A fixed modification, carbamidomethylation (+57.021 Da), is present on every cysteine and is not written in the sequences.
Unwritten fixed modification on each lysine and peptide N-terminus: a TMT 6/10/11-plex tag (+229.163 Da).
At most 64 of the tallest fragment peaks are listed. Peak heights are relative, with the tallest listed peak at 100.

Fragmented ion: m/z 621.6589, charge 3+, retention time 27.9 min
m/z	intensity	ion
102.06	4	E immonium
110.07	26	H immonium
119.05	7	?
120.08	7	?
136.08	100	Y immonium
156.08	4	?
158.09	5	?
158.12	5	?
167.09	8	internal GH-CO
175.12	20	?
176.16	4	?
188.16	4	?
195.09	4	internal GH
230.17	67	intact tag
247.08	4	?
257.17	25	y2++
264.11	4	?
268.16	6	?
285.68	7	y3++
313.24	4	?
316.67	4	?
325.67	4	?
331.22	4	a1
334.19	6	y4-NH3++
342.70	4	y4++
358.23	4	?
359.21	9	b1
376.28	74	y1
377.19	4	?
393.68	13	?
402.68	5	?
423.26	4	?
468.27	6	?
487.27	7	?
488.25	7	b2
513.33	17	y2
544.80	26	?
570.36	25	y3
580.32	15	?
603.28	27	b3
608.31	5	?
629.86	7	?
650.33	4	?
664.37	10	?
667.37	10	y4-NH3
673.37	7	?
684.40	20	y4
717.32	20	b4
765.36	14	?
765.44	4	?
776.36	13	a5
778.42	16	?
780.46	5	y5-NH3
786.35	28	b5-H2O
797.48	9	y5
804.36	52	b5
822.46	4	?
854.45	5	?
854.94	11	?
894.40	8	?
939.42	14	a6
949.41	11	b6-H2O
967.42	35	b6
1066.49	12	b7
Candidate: EEDNSYVINGHK
Posterior probability: 0.99
Formula: C75[13C]8H129N19[15N]2O27 | Monoisotopic mass: 1861.9576 Da | Precursor error: -1.5 ppm | Bond coverage: 11 of 11 | Protein's organism: Mus musculus | Observed mass: 1861.955 Da | Order not shown by the fragments: none

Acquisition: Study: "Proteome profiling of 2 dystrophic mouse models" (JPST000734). Taxonomy: Mus musculus. Sample details: strain: C57BL/6 background; material: tibialis anterior muscle; health: mixed: healthy and Duchenne muscular dystrophy models; multiplexed genotypes: wild type, mdx, mdx52 (3 mice each); fraction: IEF fraction 57. Proteins were proteolysed with trypsin. Instrument: Q Exactive (fragmentation by HCD).